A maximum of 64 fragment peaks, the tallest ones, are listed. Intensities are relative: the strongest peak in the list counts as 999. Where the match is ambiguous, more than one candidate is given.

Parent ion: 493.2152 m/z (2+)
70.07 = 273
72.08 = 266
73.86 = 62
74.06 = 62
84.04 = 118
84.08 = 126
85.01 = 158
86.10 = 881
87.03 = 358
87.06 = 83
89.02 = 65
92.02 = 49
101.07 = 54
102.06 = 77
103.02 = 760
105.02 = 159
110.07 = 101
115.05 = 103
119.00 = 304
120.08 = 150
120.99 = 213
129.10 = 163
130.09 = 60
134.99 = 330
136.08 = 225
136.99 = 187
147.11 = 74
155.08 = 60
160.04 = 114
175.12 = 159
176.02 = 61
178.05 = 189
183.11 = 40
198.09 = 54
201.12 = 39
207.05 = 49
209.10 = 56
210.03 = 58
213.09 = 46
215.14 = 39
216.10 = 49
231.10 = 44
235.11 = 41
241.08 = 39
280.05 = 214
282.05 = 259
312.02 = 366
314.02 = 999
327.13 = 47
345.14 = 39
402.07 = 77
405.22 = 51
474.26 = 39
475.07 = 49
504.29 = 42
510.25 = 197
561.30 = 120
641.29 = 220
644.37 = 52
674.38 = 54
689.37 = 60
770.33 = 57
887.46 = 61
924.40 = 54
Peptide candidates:
- [Carbamyl]-ATEMGFMR - 40%
Peak assignments: y5+ (641.29); y4+ (510.25); y1+ (175.12); imm(F) (120.08); imm(E-H2O) (84.04); b1+ (115.05); a1+ (87.06); imm(E) (102.06); imm(T) (74.06); y6+ (770.33); b2-H2O+ (198.09); b2+ (216.10); b3-H2O+ (327.13); b3+ (345.14)

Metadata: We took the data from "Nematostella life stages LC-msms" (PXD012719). Taxon: Nematostella vectensis. Digestion protease: trypsin. Data were collected on Q Exactive. The software merged each recognised isotope cluster into one peak at charge 1.